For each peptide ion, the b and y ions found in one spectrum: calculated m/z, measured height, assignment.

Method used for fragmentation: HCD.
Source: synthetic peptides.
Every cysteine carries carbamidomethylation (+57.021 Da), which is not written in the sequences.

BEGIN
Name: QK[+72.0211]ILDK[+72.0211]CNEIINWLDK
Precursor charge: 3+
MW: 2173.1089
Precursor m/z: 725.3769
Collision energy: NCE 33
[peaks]
  147.113|22.0 <y1>
  262.140|33.2 <y2>
  329.182|38.0 <b2>
  375.224|31.7 <y3>
  435.750|8.9 <b6++>
  442.266|31.6 <b3>
  555.350|14.0 <b4>
  561.303|31.2 <y4>
  670.377|24.3 <b5>
  675.346|48.7 <y5>
  788.430|100.0 <y6>
  870.493|17.8 <b6>
  901.514|54.6 <y7>
  1030.557|24.2 <y8>
  1144.600|16.8 <y9>
END

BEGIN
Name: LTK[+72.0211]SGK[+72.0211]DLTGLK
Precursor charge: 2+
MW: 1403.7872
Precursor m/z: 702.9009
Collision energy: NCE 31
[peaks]
  147.113|79.3 <y1>
  215.139|41.2 <b2>
  260.197|10.8 <y2>
  317.218|17.3 <y3>
  415.255|12.6 <b3>
  418.266|28.0 <y4>
  502.287|6.2 <b4>
  531.350|22.0 <y5>
  595.835|50.6 <y10++>
  646.377|27.7 <y6>
  846.493|13.6 <y7>
  903.515|60.4 <y8>
  987.536|84.5 <b8>
  990.547|100.0 <y9>
  1088.583|7.6 <b9>
  1145.605|10.4 <b10>
  1190.663|52.1 <y10>
  1291.710|2.7 <y11>
END

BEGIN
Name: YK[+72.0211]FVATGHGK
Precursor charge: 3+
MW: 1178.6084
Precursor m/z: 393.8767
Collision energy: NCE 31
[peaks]
  147.113|11.1 <y1>
  171.100|14.2 <y3++>
  182.597|0.5 <b2++>
  199.611|11.2 <y4++>
  204.134|30.5 <y2>
  250.135|27.7 <y5++>
  256.131|1.3 <b3++>
  285.653|10.6 <y6++>
  305.665|0.1 <b4++>
  335.188|4.0 <y7++>
  341.193|33.7 <y3>
  364.187|100.0 <b2>
  391.708|1.2 <b6++>
  398.215|51.1 <y4>
  408.722|7.9 <y8++>
  488.748|0.6 <b8++>
  499.262|82.4 <y5>
  508.780|8.0 <y9++>
  511.255|87.1 <b3>
  517.259|1.6 <b9++>
  570.299|84.6 <y6>
  610.324|28.2 <b4>
  669.368|24.7 <y7>
  681.361|5.7 <b5>
  782.408|0.1 <b6>
  816.436|5.8 <y8>
  839.430|0.2 <b7>
END

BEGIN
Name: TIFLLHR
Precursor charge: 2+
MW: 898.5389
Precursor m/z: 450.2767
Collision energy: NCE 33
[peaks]
  175.119|28.0 <y1>
  215.139|21.9 <b2>
  269.677|2.6 <y4++>
  312.178|10.3 <y2>
  343.211|4.1 <y5++>
  362.207|4.1 <b3>
  425.262|25.4 <y3>
  538.346|25.5 <y4>
  685.414|100.0 <y5>
  798.498|2.3 <y6>
END

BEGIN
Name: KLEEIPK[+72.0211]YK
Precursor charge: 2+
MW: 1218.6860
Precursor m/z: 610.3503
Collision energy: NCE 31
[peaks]
  147.113|62.2 <y1>
  242.186|11.6 <b2>
  310.176|22.2 <y2>
  360.718|0.4 <y5++>
  371.229|9.4 <b3>
  500.271|7.6 <b4>
  607.345|100.0 <y4>
  613.356|16.6 <b5>
  720.429|12.9 <y5>
  849.472|15.4 <y6>
  910.524|7.0 <b7>
  978.514|46.0 <y7>
  1073.588|1.5 <b8>
  1091.598|23.7 <y8>
END

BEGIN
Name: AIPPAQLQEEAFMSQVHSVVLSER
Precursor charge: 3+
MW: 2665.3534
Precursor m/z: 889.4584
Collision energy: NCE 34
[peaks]
  175.119|23.5 <y1>
  185.128|6.9 <b2>
  282.181|1.9 <b3>
  304.162|2.5 <y2>
  391.194|13.9 <y3>
  463.756|29.4 <y8++>
  504.278|18.4 <y4>
  513.291|3.7 <y9++>
  577.320|2.2 <y10++>
  578.330|1.7 <b6>
  603.346|26.0 <y5>
  620.836|9.2 <y11++>
  686.356|6.5 <y12++>
  702.414|27.2 <y6>
  759.890|4.3 <y13++>
  789.446|83.6 <y7>
  795.409|5.4 <y14++>
  859.930|4.3 <y15++>
  924.451|3.4 <y16++>
  926.505|100.0 <y8>
  988.481|3.4 <y17++>
  1025.574|31.5 <y9>
  1045.023|5.7 <y18++>
  1109.052|1.9 <y19++>
  1144.571|3.3 <y20++>
  1153.632|14.3 <y10>
  1193.097|4.8 <y21++>
  1240.664|31.5 <y11>
  1371.705|12.6 <y12>
  1518.773|8.0 <y13>
  1589.810|6.0 <y14>
  1718.853|3.3 <y15>
  1847.896|3.9 <y16>
  1975.954|1.8 <y17>
END